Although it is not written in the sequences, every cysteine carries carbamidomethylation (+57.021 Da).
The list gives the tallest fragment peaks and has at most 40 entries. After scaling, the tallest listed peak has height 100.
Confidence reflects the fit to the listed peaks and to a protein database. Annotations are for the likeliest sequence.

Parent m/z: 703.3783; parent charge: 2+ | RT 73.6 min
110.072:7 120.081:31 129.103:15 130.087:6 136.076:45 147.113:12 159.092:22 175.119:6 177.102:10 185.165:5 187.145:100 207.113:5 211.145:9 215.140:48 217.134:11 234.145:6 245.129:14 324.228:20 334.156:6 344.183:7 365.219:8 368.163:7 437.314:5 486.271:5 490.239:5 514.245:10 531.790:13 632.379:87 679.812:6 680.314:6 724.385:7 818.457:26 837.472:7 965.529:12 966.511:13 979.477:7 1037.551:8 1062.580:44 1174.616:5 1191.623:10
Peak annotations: 120.081 (immonium F), 129.103 (y1-H2O), 130.087 (y1-NH3), 147.113 (y1), 159.092 (immonium W), 187.145 (a2), 215.140 (b2), 217.134 (int(PF-CO)), 245.129 (int(PF)), 334.156 (int(FW)), 344.183 (b3), 365.219 (y3), 486.271 (int(PGLFA)), 531.790 (y9++), 632.379 (y6), 818.457 (y7), 965.529 (y8), 1062.580 (y9), 1191.623 (y10)
Ranking:
1. TIEPFWPGLFAK | confident, 99%
Modifications: none
Elemental formula: C71H100N14O16
Matched intensity: 70%
Bonds covered: 7 of 11
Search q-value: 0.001
Protein: Large ribosomal subunit protein P1 (rplp1, Q6P5K5)
Location: 38-49
Observed mass: 1404.742 Da
Residues the ladder does not order: T1-I2, P7-L9, F10-A11

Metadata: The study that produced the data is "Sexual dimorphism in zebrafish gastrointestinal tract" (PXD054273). organism=Danio rerio. Sample conditions: material: gastrointestinal tract. Digest: trypsin. Instrument: Q Exactive HF, HCD.